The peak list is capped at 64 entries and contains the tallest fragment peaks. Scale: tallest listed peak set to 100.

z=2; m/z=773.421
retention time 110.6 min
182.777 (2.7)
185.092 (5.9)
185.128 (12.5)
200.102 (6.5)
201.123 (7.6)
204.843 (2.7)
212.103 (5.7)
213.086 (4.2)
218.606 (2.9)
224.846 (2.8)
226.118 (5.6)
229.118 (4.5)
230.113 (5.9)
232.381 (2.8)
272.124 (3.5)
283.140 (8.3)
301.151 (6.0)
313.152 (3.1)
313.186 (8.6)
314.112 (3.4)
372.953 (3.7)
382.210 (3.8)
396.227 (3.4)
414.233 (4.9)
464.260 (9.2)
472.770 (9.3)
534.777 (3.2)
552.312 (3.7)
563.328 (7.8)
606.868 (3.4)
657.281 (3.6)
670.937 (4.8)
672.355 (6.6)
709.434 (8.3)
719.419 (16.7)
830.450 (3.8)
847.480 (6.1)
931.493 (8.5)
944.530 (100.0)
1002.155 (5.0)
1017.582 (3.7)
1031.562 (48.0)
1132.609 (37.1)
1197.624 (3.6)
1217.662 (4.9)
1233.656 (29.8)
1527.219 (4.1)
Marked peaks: y4 464.260, y5 563.328, y7 719.419, y8 847.480, y9 944.530, y9²⁺ 472.770, y10 1031.562, y11 1132.609, y12 1233.656, b2 185.128, b3 313.186, b4 414.233, y8-NH3 830.450, y13-H2O²⁺ 672.355, b4-H2O 396.227, int. SP 185.092, int. AQ 200.102, int. QT-H2O 212.103, int. PQ 226.118, int. QT 230.113, int. PQG 283.140, int. AQT 301.151, int. SPQ 313.152, int. PQGV 382.210, int. PQGVVA 552.312
Possible sequences:
* LAQTTSPQGVVAAFR - 0.99
Elemental formula: C68H112N20O21 | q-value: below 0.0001 | Measured neutral mass: 1544.827 Da | Order taken from the database: L1-A2, G9-V10, A12-R15

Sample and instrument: Source organism: Chlorobaculum tepidum TLS. Sample details: material: whole cell lysate; time: 40 hours post incubation. Protein cleavage by trypsin. For these spectra the fragmentation method was HCD.